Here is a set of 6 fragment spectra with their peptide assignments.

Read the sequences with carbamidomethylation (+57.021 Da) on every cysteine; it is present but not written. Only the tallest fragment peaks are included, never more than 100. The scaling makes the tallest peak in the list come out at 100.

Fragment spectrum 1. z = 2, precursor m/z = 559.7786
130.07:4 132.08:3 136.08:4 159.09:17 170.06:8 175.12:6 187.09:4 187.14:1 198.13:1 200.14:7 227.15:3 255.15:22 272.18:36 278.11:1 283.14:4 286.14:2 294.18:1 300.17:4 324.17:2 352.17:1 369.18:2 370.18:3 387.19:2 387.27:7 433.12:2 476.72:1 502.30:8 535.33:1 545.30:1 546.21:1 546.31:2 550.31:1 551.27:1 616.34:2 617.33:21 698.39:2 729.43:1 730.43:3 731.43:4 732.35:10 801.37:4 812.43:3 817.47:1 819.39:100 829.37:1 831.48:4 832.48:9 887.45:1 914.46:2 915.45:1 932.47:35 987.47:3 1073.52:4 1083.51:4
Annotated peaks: 175.12 = y1, 387.27 = y3, 502.30 = y4, 732.35 = y6, 819.39 = y7, 932.47 = y8, 300.17 = b2, 801.37 = y7-H2O, 914.46 = y8-H2O, 915.45 = y8-NH3, 272.18 = a2, 551.27 = p-NH3²⁺, 433.12 = int(SDDD), 159.09 = imm W
Proposed sequence: WLSDDDIVR
Chance of being right: 99%
Backbone bonds with an ion: 6 of 8
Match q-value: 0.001
Protein match: Exocyst complex component Sec8 (LOC113495324, A0A7E5VNP9)
Residues: 603-611
Order taken from the database: I7-V8

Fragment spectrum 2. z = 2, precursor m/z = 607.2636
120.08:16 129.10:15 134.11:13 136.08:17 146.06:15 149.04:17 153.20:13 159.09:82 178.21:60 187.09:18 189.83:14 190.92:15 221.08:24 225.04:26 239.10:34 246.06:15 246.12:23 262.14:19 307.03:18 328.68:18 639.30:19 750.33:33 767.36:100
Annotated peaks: 262.14 = y2, 639.30 = y5, 767.36 = y6, 129.10 = y1-H2O, 750.33 = y6-NH3, 146.06 = a1, 136.08 = imm Y, 159.09 = imm W
Proposed sequence: (+42.01)-MSWQDYVDK
Chance of being right: 90%
Backbone bonds with an ion: 3 of 8
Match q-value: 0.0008
Order taken from the database: M1-W3, D5-V7, D8-K9

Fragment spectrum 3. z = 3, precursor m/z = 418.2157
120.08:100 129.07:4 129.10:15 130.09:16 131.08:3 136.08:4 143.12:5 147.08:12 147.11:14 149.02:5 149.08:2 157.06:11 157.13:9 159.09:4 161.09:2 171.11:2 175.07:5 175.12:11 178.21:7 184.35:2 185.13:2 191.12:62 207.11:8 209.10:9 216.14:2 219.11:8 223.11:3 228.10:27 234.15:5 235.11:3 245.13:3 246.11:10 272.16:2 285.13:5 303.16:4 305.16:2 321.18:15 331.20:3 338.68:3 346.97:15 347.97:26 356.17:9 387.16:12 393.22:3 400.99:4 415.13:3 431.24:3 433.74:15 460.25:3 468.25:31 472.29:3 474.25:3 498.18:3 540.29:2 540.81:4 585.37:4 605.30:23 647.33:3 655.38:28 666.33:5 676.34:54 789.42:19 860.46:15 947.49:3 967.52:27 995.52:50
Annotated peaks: 147.11 = y1, 234.15 = y2, 321.18 = y3, 161.09 = y3²⁺, 468.25 = y4, 605.30 = y5, 303.16 = y5²⁺, 676.34 = y6, 338.68 = y6²⁺, 789.42 = y7, 860.46 = y8, 947.49 = y9, 474.25 = y9²⁺, 219.11 = b2, 129.10 = y1-H2O, 130.09 = y1-NH3, 216.14 = y2-H2O, 191.12 = a2, 147.08 = int(SS-CO), 157.06 = int(SS-H2O), 157.13 = int(AI-CO), 175.07 = int(SS), 185.13 = int(AI), 207.11 = int(FS-CO), 209.10 = int(AH), 228.10 = int(SSA-H2O), 235.11 = int(FS), 246.11 = int(SSA), 272.16 = int(SAI), 285.13 = int(HF), 356.17 = int(AHF), 393.22 = int(AIAH), 120.08 = imm F
Proposed sequence: AFSSAIAHFSSK
Chance of being right: 99%
Backbone bonds with an ion: 10 of 11
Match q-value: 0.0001
Protein match: Antichymotrypsin-2-like isoform X1 (LOC113492637, A0A7E5VCJ0)
Residues: 46-57
Order taken from the database: A1-F2

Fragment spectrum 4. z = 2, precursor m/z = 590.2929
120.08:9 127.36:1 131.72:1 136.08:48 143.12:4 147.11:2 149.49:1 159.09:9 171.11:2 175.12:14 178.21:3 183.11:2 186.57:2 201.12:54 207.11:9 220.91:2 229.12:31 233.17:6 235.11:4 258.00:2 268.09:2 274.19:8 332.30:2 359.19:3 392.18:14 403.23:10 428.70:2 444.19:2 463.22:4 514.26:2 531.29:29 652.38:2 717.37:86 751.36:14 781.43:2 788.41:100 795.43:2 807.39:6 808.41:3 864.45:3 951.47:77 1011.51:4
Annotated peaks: 175.12 = y1, 274.19 = y2, 403.23 = y3, 531.29 = y4, 717.37 = y5, 359.19 = y5²⁺, 788.41 = y6, 951.47 = y7, 229.12 = b2, 392.18 = b3, 463.22 = b4, 514.26 = y4-NH3, 201.12 = a2, 207.11 = int(YA-CO), 235.11 = int(YA), 444.19 = int(WQE), 136.08 = imm Y, 159.09 = imm W
Proposed sequence: DLYAWQEVR
Chance of being right: 99%
Backbone bonds with an ion: 7 of 8
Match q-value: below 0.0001
Protein match: Leukotriene A-4 hydrolase isoform X1 (LOC113504874, A0A7E5WQX7)
Residues: 611-619
Order taken from the database: D1-L2

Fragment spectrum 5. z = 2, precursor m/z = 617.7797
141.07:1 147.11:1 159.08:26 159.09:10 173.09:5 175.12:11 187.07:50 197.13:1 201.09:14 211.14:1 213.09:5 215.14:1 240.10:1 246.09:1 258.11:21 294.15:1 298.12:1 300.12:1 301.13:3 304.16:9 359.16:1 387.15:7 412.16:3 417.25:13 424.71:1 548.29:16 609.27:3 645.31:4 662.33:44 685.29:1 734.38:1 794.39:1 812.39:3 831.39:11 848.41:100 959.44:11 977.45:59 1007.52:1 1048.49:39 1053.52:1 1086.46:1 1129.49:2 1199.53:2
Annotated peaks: 175.12 = y1, 304.16 = y2, 417.25 = y3, 548.29 = y4, 662.33 = y5, 848.41 = y6, 424.71 = y6²⁺, 977.45 = y7, 1048.49 = y8, 187.07 = b2, 258.11 = b3, 387.15 = b4, 645.31 = y5-NH3, 831.39 = y6-NH3, 959.44 = y7-H2O, 240.10 = b3-H2O, 159.08 = a2, 359.16 = a4, 609.27 = p-NH3²⁺, 173.09 = int(AE-CO), 201.09 = int(AE), 246.09 = int(NM), 301.13 = int(WN), 159.09 = imm W
Proposed sequence: DAAEWNMLER
Chance of being right: 99%
Backbone bonds with an ion: 8 of 9
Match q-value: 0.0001
Protein match: Protein SMG5 (LOC113503368, A0A7E5WL39)
Residues: 697-706
Order taken from the database: D1-A2

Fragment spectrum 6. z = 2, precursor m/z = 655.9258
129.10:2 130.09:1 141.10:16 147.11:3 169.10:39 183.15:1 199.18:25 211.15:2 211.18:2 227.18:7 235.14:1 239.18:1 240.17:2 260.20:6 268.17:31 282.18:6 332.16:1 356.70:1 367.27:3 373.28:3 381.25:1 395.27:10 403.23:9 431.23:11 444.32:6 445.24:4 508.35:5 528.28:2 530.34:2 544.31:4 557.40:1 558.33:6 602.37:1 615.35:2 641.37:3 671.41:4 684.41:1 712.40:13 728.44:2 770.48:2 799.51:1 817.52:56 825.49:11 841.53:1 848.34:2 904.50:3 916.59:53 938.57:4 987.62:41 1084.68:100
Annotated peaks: 147.11 = y1, 260.20 = y2, 373.28 = y3, 444.32 = y4, 557.40 = y5, 817.52 = y7, 916.59 = y8, 987.62 = y9, 1084.68 = y10, 227.18 = b2, 395.27 = b4, 938.57 = b9, 129.10 = y1-H2O, 130.09 = y1-NH3, 199.18 = a2, 367.27 = a4, 141.10 = int(PA-CO), 169.10 = int(PA), 183.15 = int(IP-CO), 211.15 = int(IP), 268.17 = int(PAV), 282.18 = int(IPA), 381.25 = int(IPAV), 431.23 = int(PAVY), 445.24 = int(YPIA), 508.35 = int(PIAIL), 528.28 = int(PAVYP), 641.37 = int(PAVYPI)
Proposed sequence: IIPAVYPIAILK
Chance of being right: 99%
Backbone bonds with an ion: 9 of 11
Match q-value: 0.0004
Order taken from the database: Y6-P7

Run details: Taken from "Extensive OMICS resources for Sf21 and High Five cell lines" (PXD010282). Species in the dataset: Spodoptera frugiperda and Trichoplusia ni. The peptides result from digestion with trypsin. Processing: isotope clusters collapsed and converted to charge 1; other peaks left as measured.